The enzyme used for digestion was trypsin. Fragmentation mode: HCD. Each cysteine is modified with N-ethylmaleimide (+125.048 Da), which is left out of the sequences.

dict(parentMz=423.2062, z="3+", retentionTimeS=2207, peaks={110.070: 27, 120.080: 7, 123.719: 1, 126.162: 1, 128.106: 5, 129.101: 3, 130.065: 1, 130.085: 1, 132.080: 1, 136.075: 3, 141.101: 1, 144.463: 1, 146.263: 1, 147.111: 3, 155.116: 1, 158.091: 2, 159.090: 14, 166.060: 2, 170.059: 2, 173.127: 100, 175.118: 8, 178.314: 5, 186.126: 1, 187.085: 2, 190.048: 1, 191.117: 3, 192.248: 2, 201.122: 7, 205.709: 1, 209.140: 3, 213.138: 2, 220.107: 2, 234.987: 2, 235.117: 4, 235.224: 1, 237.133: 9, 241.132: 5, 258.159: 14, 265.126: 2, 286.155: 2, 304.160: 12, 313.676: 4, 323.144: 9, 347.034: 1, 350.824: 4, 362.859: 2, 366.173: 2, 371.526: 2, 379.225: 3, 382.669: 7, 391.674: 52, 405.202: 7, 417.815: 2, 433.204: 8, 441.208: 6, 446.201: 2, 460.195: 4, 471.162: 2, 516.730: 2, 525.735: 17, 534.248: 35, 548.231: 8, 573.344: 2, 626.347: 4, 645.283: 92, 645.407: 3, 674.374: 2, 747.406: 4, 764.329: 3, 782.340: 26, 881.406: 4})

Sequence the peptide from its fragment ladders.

In neutral form, the 3+ precursor at m/z 423.2062 has a mass of 1266.597 Da.

y ions: C-terminus first, starting mass water plus a proton (19.018):
y1 175.118: +156.100 = R
y2 304.160: +129.042 = E
y3 433.204: +129.044 = E
y4 548.231: +115.027 = D
y5 645.283: +97.052 = P
y6 782.340: +137.057 = H
y7 881.406: +99.066 = V
From the final y ion to the whole peptide (MH+): 386.20 = a stretch that the mass alone does not identify

Result: [386.20 Da]VHPDEER, incomplete where a mass is shown.

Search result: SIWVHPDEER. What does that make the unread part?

386.20 Da is SIW, whose residues add up to 386.195.
Calculated mass 1266.599 Da; observed 1266.597 Da.

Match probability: 99%
Peak labels:
H immonium: 110.070
y1-NH3: 158.091
W immonium: 159.090
a2: 173.127
y1: 175.118
b2: 201.122
VH-CO internal: 209.140
HP internal: 235.117
VH internal: 237.133
WV-CO internal: 258.159
WV internal: 286.155
y2: 304.160
y5 2+: 323.144
y6-H2O 2+: 382.669
y6 2+: 391.674
y3: 433.204
y7 2+: 441.208
y8-NH3 2+: 525.735
y8 2+: 534.248
y4: 548.231
y5: 645.283
y6-H2O: 764.329
y6: 782.340
y7: 881.406